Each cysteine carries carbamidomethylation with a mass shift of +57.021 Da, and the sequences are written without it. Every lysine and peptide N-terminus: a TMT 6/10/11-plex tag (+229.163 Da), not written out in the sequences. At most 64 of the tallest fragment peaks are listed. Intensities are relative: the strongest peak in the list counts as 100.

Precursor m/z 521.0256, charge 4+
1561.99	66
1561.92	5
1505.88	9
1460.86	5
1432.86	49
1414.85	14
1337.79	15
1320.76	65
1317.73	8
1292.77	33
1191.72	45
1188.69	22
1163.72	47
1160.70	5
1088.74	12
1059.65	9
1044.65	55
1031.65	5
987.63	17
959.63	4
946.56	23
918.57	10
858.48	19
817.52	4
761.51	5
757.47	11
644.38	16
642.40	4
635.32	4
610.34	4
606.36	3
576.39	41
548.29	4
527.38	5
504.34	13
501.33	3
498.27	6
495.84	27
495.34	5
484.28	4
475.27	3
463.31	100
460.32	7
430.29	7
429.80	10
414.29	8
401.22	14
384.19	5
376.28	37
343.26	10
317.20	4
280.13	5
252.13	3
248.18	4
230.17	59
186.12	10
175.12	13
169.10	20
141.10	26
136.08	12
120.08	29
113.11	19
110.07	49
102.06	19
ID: KTEELEEESFPER (prob. 90%)
PTMs: only the fixed ones; Precursor error: +0.1 ppm; Explained intensity: 20%; Order not fixed by the main ion series: K1-E3, P11-E12
Labelled peaks:
| m/z | ion |
|---|---|
| 175.12 | y(1) |
| 401.22 | y(3) |
| 548.29 | y(4) |
| 635.32 | y(5) |
| 817.52 | b(3) |
| 946.56 | b(4) |
| 1059.65 | b(5) |
| 1188.69 | b(6) |
| 1317.73 | b(7) |
| 384.19 | y(3)-NH3 |
| 918.57 | a(4) |
| 1031.65 | a(5) |
| 1160.70 | a(6) |
| 102.06 | imm(E) |
| 120.08 | imm(F) |
| 230.17 | whole tag |

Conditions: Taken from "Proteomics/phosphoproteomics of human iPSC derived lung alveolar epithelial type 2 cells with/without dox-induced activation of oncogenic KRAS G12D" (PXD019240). Source organism: Homo sapiens. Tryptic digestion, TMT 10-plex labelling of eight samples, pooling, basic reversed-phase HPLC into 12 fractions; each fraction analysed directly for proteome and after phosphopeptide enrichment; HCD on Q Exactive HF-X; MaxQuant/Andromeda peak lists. Experimental condition: strain: iPSC line with NKX2-1 GFP and SFTPC tdTomato reporters; material: iPSC-derived alveolar epithelial type 2 cells; genotype: doxycycline-inducible KRAS G12D in AAVS1; extract: whole proteome; tmt mix: doxycycline vs vehicle. Digestion was done with trypsin. Measurements were performed with Q Exactive HF-X as the instrument. Fragment peaks have been charge-reduced to 1+ wherever their charge could be determined.